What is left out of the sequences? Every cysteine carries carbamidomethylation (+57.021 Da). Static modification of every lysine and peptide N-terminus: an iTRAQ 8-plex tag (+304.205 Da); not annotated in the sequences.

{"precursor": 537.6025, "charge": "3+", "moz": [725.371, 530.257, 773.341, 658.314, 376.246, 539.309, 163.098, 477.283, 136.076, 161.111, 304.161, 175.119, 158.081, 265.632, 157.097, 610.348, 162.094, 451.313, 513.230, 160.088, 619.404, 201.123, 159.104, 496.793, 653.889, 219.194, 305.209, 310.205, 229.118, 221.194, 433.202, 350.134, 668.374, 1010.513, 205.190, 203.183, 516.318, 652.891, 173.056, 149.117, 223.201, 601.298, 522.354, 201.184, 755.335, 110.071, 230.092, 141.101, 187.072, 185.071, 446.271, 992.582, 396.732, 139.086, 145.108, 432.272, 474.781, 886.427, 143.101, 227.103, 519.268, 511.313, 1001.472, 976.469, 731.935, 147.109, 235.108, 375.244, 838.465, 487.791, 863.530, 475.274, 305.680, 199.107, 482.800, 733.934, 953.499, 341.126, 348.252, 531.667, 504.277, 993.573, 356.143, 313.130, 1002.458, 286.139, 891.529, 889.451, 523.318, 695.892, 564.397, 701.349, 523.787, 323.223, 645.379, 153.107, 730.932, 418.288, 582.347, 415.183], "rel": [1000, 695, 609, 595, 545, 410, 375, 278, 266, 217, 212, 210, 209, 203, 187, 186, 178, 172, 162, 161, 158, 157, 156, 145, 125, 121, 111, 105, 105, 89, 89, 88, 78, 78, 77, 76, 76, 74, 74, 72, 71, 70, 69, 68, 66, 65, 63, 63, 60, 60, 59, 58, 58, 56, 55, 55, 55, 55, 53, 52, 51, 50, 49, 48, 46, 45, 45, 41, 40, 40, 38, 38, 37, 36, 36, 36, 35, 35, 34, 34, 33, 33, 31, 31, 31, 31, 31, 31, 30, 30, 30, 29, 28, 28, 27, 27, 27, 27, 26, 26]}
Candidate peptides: {"AYADIDGAPEER": "99%"}
Molecular formula: C62[13C]7H107N18[15N]O25; Explained intensity: 55%; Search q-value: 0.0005; Protein: Elongation factor Tu, chloroplastic (tufA, A0T0K6); Position in protein: 46-57; Taxon: Phaeodactylum tricornutum; Stretches of unproven order: none
Marked peaks:
b4: 725.371
y4: 530.257
y7: 773.341
y6: 658.314
b1: 376.246
b2: 539.309
immonium Y: 136.076
y2: 304.161
y1: 175.119
y4 2+: 265.632
b3: 610.348
y4-NH3: 513.230
int DI-CO: 201.123
int DI: 229.118
y3: 433.202
int YAD: 350.134
b7: 1010.513
int DG: 173.056
y5: 601.298
y7-H2O: 755.335
int AD: 187.072
y8: 886.427
int PE: 227.103
a2: 511.313
y9: 1001.472
int YA: 235.108
b5: 838.465
int PE-CO: 199.107
b6: 953.499
a1: 348.252
int PEE: 356.143
int IDG: 286.139
a3: 582.347
int ADID: 415.183

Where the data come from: Sample organism: Phaeodactylum tricornutum. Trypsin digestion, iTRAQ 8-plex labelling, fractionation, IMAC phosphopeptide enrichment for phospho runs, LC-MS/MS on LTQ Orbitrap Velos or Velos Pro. Recorded for this sample: material: cells. Enzyme: trypsin. Which instrument? LTQ Orbitrap Velos.